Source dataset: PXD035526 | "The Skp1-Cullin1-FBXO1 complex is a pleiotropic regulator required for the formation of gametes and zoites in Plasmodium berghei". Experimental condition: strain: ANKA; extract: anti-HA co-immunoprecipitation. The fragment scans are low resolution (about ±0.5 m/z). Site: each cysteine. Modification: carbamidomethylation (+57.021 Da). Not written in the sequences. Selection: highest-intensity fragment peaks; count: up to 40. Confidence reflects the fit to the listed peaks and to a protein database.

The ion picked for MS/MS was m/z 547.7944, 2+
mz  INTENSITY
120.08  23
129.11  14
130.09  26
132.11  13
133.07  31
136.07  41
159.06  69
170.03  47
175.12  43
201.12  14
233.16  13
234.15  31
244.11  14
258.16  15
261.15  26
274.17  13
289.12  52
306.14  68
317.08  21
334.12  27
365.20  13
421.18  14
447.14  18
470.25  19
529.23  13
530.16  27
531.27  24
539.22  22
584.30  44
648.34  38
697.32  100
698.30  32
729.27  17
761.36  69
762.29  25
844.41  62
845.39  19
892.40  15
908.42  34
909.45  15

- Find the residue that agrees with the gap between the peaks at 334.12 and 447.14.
  Gap of 113.02 observed, consistent with residue mass 113.08 for leucine or isoleucine (L/I).

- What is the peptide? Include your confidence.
  WFLNLVM[+15.9949]R
Est. probability: 0.99
Other contenders: none close

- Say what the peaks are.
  {"Imm-F": 120.08, "y1": 175.12, "a2": 306.14, "b2-NH3": 317.08, "b2": 334.12, "y3": 421.18, "b3": 447.14, "y5": 648.34, "y6": 761.36, "y6 13C": 762.29, "a7": 892.40, "y7": 908.42, "y7 13C": 909.45}

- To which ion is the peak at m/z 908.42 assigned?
  Peak m/z 908.42 -> y7: the last 7 residues (FLNLVMR), charge 1+.

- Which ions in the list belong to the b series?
  b2 and b3.

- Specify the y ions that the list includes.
  y1, y3, y5, y6 and y7.